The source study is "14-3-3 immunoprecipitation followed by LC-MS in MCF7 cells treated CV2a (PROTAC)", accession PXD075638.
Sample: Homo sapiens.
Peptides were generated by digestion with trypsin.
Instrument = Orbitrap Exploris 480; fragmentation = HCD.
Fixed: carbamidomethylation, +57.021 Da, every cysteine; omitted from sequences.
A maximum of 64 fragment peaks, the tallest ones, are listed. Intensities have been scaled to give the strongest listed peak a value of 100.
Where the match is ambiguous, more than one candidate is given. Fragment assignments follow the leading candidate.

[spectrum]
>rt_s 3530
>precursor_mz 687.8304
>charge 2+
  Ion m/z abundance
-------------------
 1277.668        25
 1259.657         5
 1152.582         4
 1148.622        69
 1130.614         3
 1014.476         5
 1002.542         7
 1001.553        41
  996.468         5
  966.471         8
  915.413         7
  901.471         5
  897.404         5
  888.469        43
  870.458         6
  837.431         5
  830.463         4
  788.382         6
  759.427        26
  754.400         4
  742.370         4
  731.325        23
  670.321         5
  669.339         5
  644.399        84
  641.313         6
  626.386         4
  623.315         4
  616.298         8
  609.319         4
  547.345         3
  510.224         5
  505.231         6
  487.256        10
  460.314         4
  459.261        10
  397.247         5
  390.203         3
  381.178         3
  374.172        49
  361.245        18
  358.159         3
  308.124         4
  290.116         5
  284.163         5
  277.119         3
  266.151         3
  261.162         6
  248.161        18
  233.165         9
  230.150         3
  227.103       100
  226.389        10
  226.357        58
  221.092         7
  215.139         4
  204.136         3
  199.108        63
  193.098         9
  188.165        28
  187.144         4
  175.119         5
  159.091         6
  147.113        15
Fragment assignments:
* 147.113 = y1
* 159.091 = imm. W
* 897.404 = b7-NH3
* 1259.657 = y9
Leading candidate: DQWFHSLQWK
Est. probability: 0.40
Other contenders: another sequence or form (0.60)
Probable second peptide in the scan: PEFLEDPSVLTK (2+), giving b2 227.103, y2 248.161, y3 361.245, b3 374.172, y4 460.314, b4 487.256, y5 547.345, b5 616.298, y6 644.399, b6 731.325, y7 759.427, y8 888.469, b8 915.413, y9 1001.553, b9 1014.476, y10 1148.622, y11 1277.668